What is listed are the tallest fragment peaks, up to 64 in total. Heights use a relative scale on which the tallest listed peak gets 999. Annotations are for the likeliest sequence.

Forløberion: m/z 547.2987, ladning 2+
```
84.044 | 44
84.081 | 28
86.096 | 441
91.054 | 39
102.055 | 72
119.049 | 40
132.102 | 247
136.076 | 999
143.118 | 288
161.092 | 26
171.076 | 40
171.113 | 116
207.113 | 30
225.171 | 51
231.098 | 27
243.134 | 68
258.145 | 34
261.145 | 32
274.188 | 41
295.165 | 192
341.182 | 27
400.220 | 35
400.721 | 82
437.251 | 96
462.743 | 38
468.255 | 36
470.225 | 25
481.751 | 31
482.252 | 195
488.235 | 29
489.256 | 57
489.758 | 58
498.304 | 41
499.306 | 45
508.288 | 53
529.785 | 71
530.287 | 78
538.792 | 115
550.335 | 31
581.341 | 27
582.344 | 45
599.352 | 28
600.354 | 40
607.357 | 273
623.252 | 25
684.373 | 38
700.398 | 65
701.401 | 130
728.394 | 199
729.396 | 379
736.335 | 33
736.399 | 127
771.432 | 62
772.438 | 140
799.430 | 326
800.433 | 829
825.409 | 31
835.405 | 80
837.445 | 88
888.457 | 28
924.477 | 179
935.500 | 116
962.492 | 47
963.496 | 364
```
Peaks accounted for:
| m/z | ion |
|---|---|
| 132.102 | y1 +L |
| 295.165 | y2 +Y |
| 498.304 | b4 |
| 599.352 | b5 +T |
| 728.394 | b6 +E |
| 799.430 | b7 +A |
| 400.220 | b7 2+ |
| 962.492 | b8 +Y |
| 481.751 | b8 2+ |
| 581.341 | b5-H2O |
| 700.398 | a6 |
| 771.432 | a7 |
| 84.044 | imm E-H2O |
| 86.096 | imm L/I |
| 102.055 | imm E |
| 136.076 | imm Y |
Sequence: RIVETEAYL
ID confidence: 98%
Formula: C49H80N12O16 | Theoretical neutral mass: 1092.5815 Da | Error: +1.2 ppm | Matched intensity: 37% | Backbone bonds with an ion: 5 of 8 | Residues whose order the peaks leave open: R1-E4
Probably mixed in: GLSTEGIYRV [z=2] - b2 171.113, b3 258.145, y2 274.188, y3 437.251, b5 488.235, y4 550.335, y5 607.357, y6 736.399, y7 837.445, y8 924.477

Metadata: Species sampled: Homo sapiens. Sample details: run type: fraction series; strain: SK-N-MC expressing HLA-A*02:01; material: cells; health: Ewing sarcoma; treatment: interferon gamma; dose: 100 IU/mL; time: 24 h; extract: HLA class I peptides (bb7.2 immunoprecipitation); fraction: 9. There was no protease digestion in this experiment. The mass spectrometer used was Orbitrap Fusion, with HCD as the fragmentation method.